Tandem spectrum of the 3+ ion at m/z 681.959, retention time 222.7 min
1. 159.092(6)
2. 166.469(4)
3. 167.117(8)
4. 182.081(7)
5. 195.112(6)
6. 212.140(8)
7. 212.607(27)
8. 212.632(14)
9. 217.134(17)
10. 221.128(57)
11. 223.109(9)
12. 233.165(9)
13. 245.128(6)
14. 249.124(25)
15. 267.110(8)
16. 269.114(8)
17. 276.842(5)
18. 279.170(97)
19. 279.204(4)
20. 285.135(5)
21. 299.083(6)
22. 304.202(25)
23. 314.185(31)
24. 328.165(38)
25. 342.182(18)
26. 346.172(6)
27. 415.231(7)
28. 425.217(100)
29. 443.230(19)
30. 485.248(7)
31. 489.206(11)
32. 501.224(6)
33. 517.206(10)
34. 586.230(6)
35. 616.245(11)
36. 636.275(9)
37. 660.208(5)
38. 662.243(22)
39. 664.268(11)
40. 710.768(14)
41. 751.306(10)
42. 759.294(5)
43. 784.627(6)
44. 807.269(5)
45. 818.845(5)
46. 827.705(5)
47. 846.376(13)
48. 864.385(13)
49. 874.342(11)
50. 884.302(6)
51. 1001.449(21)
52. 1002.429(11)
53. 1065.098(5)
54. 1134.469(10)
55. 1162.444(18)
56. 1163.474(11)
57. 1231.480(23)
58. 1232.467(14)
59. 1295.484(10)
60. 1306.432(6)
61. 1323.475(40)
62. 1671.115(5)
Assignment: YSEHFSIHC[Carboxymethyl]C[Carboxymethyl]PPFTFL (confidence 99%)
Formula: C95H126N20O27S2; Matched intensity: 41%; Organism: Callithrix jacchus; Specificity: one end was not made by the enzyme; Order taken from the database: Y1-H4, F13-T14, F15-L16
Peaks accounted for:
m/z 279.170: y2
m/z 1323.475: b10
m/z 662.243: b10^2
m/z 1001.449: b8
m/z 443.230: internal PPFT
m/z 342.182: internal PPF
m/z 1162.444: b9
m/z 710.768: b11^2
m/z 864.385: b7
m/z 846.376: b7-18
m/z 664.268: b5
m/z 874.342: b14-18^2
m/z 489.206: a4
m/z 1295.484: a10
m/z 1134.469: a9
m/z 517.206: b4
m/z 751.306: b6
m/z 223.109: a2
m/z 636.275: a5
m/z 485.248: internal HFSI
m/z 501.224: b8^2
m/z 759.294: b12^2

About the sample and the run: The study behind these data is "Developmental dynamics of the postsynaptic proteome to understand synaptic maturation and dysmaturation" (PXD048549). The study's record names Callithrix jacchus and Mus musculus. Postsynaptic density purified by differential and sucrose gradient centrifugation; reduction, carboxymethylation, desalting, trypsin digestion; nano-LC C18 250 min gradient on Q Exactive HF-X, positive mode, top-10 data-dependent acquisition, label-free quantification. Proteins were proteolysed with trypsin. The mass spectrometer used was Q Exactive HF-X, with HCD as the fragmentation method.